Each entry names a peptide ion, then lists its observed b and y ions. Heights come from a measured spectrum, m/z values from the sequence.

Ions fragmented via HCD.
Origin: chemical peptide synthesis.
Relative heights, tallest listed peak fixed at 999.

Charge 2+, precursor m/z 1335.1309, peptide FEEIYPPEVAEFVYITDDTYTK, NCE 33
147.113;77 y1+
248.160;125 y2+
277.118;752 b2+
406.161;999 b3+
411.224;82 y3+
512.271;128 y4+
519.245;152 b4+
627.298;150 y5+
742.325;95 y6+
843.373;198 y7+
956.457;152 y8+
994.480;580 y17++
1119.520;343 y9+
1218.589;169 y10+
1365.657;101 y11+
1494.700;57 y12+
1565.737;115 y13+
1890.901;114 y16+
1987.953;178 y17+

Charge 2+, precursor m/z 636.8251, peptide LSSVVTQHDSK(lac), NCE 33
110.071;359 immonium H
201.123;253 b2+
288.155;275 b3+
306.166;224 y2+
387.224;109 b4+
421.193;154 y3+
443.717;184 y7++
493.251;79 y8++
527.762;117 b10++
536.767;173 y9++
558.252;443 y4+
580.283;294 y10++
686.310;136 y5+
787.358;862 y6+
886.427;999 y7+
967.484;102 b9+
985.495;233 y8+
1072.527;534 y9+
1159.559;259 y10+

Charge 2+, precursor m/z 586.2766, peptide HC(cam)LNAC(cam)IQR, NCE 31
175.119;227 y1+
298.097;839 b2+
303.178;58 y2+
411.181;91 b3+
416.262;53 y3+
435.191;5 b7++
517.747;42 y8++
525.224;67 b4+
576.292;96 y4+
596.261;36 b5+
647.329;131 y5+
756.292;30 b6+
761.372;377 y6+
869.376;13 b7+
874.456;999 y7+
997.434;27 b8+
1034.487;960 y8+

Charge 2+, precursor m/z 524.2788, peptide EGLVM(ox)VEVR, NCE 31
175.119;418 y1+
187.071;471 b2+
274.187;472 y2+
300.155;257 b3+
325.171;127 y5++
374.705;209 y6++
399.224;63 b4+
403.230;259 y3+
431.247;24 y7++
502.298;748 y4+
546.259;50 b5+
645.328;4 b6+
649.334;999 y5+
748.402;334 y6+
774.370;11 b7+
861.486;47 y7+
873.439;3 b8+
918.508;76 y8+

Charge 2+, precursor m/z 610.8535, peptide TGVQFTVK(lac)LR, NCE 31
159.076;360 b2+
175.119;999 y1+
258.145;335 b3+
288.203;121 y2+
344.721;11 y5++
386.203;200 b4+
418.255;10 y6++
467.256;13 b8++
482.285;81 y7++
488.319;378 y3+
533.272;29 b5+
587.388;195 y4+
688.435;620 y5+
835.504;981 y6+
933.504;20 b8+
963.562;531 y7+
1062.631;17 y8+
1119.652;17 y9+

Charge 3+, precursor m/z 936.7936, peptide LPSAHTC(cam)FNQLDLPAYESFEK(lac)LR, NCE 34
175.119;319 y1+
211.144;49 b2+
288.203;42 y2+
304.164;17 b6++
426.235;17 y6++
488.319;102 y3+
506.272;36 b5+
607.320;34 b6+
617.362;89 y4+
656.333;115 y10++
712.875;24 y11++
764.430;141 y5+
851.462;330 y6+
980.505;285 y7+
1143.568;294 y8+
1214.605;229 y9+
1311.658;999 y10+
1424.742;64 y11+
1539.769;75 y12+

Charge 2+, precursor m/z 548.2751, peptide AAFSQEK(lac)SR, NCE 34
143.081;154 b2+
175.119;151 y1+
262.151;140 y2+
290.150;77 b3+
360.188;20 y5++
377.182;50 b4+
403.704;22 y6++
462.267;211 y3+
477.238;41 y7++
591.310;377 y4+
719.368;390 y5+
806.400;999 y6+
953.469;336 y7+
1024.506;22 y8+

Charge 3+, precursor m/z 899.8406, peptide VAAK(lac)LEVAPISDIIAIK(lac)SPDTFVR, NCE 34
171.113;39 b2+
175.119;159 y1+
242.150;80 b3+
274.187;34 y2+
421.256;33 y3+
427.753;50 b8++
442.266;104 b4+
476.279;72 b9++
511.269;18 y8++
522.303;316 y4+
532.821;35 b10++
555.350;101 b5+
567.811;12 y9++
633.851;28 b12++
637.330;41 y5+
684.393;202 b6+
690.393;27 b13++
734.383;525 y6+
782.453;14 b15++
783.461;214 b7+
821.415;999 y7+
854.498;484 b8+
951.551;26 b9+
1021.531;709 y8+
1064.635;49 b10+
1134.615;414 y9+
1151.667;12 b11+
1205.652;513 y10+
1266.694;166 b12+
1318.737;174 y11+
1379.778;49 b13+
1431.821;20 y12+
1633.880;29 y14+

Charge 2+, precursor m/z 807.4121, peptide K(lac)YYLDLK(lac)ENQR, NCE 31
175.119;477 y1+
303.178;92 y2+
364.187;853 b2+
417.220;270 y3+
430.235;21 y6++
527.250;821 b3+
546.263;267 y4+
640.334;44 b4+
746.379;319 y5+
755.361;53 b5+
859.463;652 y6+
868.445;83 b6+
974.490;901 y7+
1087.574;999 y8+
1250.638;870 y9+
1413.701;177 y10+

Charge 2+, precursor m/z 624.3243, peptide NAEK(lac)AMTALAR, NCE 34
175.119;226 y1+
186.087;295 b2+
246.156;104 y2+
315.130;198 b3+
359.240;84 y3+
430.277;139 y4+
467.263;37 y8++
515.246;52 b4+
531.325;322 y5+
586.283;40 b5+
662.365;552 y6+
717.324;12 b6+
733.403;999 y7+
933.519;545 y8+
1062.561;352 y9+
1133.598;20 y10+

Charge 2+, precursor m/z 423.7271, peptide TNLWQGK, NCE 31
147.113;291 y1+
204.134;465 y2+
216.098;999 b2+
259.640;2 y4++
329.182;106 b3+
332.193;482 y3+
515.261;3 b4+
518.272;718 y4+
631.356;603 y5+
643.320;7 b5+
745.399;173 y6+